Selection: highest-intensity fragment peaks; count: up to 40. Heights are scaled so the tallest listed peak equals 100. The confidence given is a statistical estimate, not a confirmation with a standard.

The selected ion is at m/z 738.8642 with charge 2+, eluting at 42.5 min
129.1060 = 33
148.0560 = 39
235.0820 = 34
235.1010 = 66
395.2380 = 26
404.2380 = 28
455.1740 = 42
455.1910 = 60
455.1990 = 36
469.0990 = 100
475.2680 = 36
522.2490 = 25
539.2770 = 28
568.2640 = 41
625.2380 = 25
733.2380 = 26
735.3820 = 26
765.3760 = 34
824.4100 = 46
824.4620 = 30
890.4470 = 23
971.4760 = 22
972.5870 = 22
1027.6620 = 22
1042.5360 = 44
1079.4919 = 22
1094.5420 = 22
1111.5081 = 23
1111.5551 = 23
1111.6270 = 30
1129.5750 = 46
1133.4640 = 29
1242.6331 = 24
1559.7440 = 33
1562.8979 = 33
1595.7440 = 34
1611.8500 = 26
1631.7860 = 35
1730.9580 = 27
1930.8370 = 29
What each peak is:
m/z 148.0560: y1
m/z 235.1010: y2
m/z 455.1740: b4
m/z 568.2640: b5
m/z 824.4100: b8
m/z 971.4760: b9
m/z 1042.5360: b10
m/z 1129.5750: b11
m/z 1242.6331: b12
m/z 735.3820: b7-H2O
m/z 1111.5551: b11-H2O
Proposed sequence: [Gln->pyro-Glu]-QLDDLKGAFASLSE
Probability: 0.99
Modifications: cyclisation to pyroglutamate on the N-terminus
Molecular formula: C65H101N15O24
Calculated mass: 1475.7144 Da
Precursor error: -0.4 ppm
Matched intensity: 31%
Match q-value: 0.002
Protein match: Hemoglobin fetal subunit beta (P02081)
Protein positions: 76-89
Protein's organism: Bos taurus

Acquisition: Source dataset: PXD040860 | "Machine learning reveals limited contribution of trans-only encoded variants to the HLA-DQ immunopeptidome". Sampled organism(s): Homo sapiens. Experimental condition: run type: fraction series; strain: IHW09090; material: HLA-homozygous B lymphoblastoid cells; medium: RPMI with 15% fetal bovine serum and sodium pyruvate; extract: HLA-DQ-bound peptides (SPVL3 antibody affinity eluate); fraction: RP-HPLC fraction 25. Peptides analyzed as is, no protease digest. Measurements were performed with TripleTOF 5600 as the instrument.